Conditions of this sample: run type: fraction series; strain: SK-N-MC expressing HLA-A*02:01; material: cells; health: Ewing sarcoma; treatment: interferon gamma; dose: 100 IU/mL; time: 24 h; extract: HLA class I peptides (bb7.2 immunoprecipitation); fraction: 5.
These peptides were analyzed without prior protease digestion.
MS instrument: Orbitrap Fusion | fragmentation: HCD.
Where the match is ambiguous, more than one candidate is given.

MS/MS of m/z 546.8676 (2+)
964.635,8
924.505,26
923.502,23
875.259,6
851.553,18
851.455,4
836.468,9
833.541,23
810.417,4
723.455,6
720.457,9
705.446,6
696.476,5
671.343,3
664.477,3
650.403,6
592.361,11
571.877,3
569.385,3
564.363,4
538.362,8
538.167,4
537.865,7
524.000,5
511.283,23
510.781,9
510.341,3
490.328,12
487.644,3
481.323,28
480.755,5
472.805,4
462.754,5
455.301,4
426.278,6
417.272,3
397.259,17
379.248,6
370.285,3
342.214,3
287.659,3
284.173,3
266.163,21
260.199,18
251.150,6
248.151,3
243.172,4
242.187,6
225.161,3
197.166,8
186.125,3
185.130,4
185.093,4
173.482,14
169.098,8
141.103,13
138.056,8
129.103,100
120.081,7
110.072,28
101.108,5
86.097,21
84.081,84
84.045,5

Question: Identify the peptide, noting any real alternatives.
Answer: KLKNVIHKI, almost certain, 99%

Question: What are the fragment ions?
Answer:
* 84.08 = K-NH3 immonium
* 86.10 = L/I immonium
* 101.11 = a1
* 110.07 = H immonium
* 225.16 = b2-NH3
* 242.19 = b2
* 243.17 = y2-NH3
* 260.20 = y2
* 342.21 = internal KNV
* 370.29 = b3
* 379.25 = y3-H2O
* 397.26 = y3
* 417.27 = b7++
* 426.28 = y7++
* 455.30 = internal LKNV
* 472.81 = b8-NH3++
* 481.32 = b8++
* 510.34 = y4
* 537.87 = precursor-H2O++
* 538.36 = precursor-NH3++
* 696.48 = b6
* 723.46 = y6
* 833.54 = b7
* 851.55 = y7
* 964.64 = y8